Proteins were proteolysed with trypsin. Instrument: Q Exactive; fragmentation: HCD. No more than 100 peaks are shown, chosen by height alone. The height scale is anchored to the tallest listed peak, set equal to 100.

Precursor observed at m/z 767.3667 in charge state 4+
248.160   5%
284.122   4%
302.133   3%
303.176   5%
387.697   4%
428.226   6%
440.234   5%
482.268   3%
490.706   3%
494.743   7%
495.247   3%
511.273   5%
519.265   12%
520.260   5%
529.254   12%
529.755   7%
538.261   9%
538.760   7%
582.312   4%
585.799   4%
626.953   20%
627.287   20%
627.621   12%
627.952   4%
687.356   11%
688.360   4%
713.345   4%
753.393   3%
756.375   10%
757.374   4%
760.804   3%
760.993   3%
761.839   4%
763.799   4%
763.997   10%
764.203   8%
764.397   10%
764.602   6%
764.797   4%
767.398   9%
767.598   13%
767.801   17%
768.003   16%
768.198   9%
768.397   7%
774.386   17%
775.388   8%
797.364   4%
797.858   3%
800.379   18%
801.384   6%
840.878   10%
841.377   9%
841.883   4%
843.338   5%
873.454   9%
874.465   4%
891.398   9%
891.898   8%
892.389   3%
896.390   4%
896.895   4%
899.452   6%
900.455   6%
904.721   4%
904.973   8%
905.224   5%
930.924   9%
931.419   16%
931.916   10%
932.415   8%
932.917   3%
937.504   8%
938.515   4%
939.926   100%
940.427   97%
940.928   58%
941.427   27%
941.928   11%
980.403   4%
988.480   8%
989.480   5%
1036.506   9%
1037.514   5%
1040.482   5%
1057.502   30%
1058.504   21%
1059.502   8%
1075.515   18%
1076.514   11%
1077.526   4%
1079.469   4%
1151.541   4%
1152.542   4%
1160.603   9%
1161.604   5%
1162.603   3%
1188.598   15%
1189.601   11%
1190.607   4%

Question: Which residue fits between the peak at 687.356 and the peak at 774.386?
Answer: A residue mass of 87.032, that of serine (S), matches the observed gap of 87.030.

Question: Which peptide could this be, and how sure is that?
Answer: QRAYPASVDSIPTSANQEDHVSMAAHGAR
Conf.: 90%
Other candidates: RQAYPASVDSIPTSANQEDHVSMAAHGAR, 10%
The peaks leave doubt about the order of one residue pair.

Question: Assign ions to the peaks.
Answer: 284.122 is internal-SVD-18 | 302.133 is internal-SVD | 303.176 is y3 | 387.697 is b7^2+ | 428.226 is b8-18^2+ | 440.234 is y4 | 494.743 is b9^2+ | 495.247 is b9^2+ 13C | 511.273 is y5 | 519.265 is b4 | 529.254 is b10-18^2+ | 529.755 is b10-18^2+ 13C | 538.261 is b10^2+ | 538.760 is b10^2+ 13C | 582.312 is y6 | 585.799 is b11-18^2+ | 626.953 is y18^3+ | 627.287 is y18^3+ 13C | 627.621 is y18^3+ 13C2 | 627.952 is y18^3+ 13C3 | 687.356 is b6 | 688.360 is b6 13C | 713.345 is y7 | 756.375 is b7-18 | 757.374 is b7-18 13C | 761.839 is y14^2+ | 774.386 is b7 | 775.388 is b7 13C | 797.364 is y15^2+ | 800.379 is y8 | 801.384 is y8 13C | 840.878 is y16^2+ | 841.377 is y16^2+ 13C | 841.883 is y16^2+ 13C2 | 873.454 is b8 | 891.398 is y17^2+ | 891.898 is y17^2+ 13C | 899.452 is y9 | 900.455 is y9 13C | 930.924 is y18-18^2+ | 931.419 is y18-17^2+ | 931.916 is y18-17^2+ 13C | 932.415 is y18-17^2+ 13C2 | 932.917 is y18-17^2+ 13C3 | 939.926 is y18^2+ | 940.427 is y18^2+ 13C | 940.928 is y18^2+ 13C2 | 941.427 is y18^2+ 13C3 | 988.480 is b9 | 989.480 is b9 13C | 1036.506 is y10 | 1037.514 is y10 13C | 1057.502 is b10-18 | 1058.504 is b10-18 13C | 1059.502 is b10-18 13C2 | 1075.515 is b10 | 1076.514 is b10 13C | 1077.526 is b10 13C2 | 1151.541 is y11 | 1152.542 is y11 13C | 1160.603 is a11 | 1161.604 is a11 13C | 1162.603 is a11 13C2 | 1188.598 is b11 | 1189.601 is b11 13C | 1190.607 is b11 13C2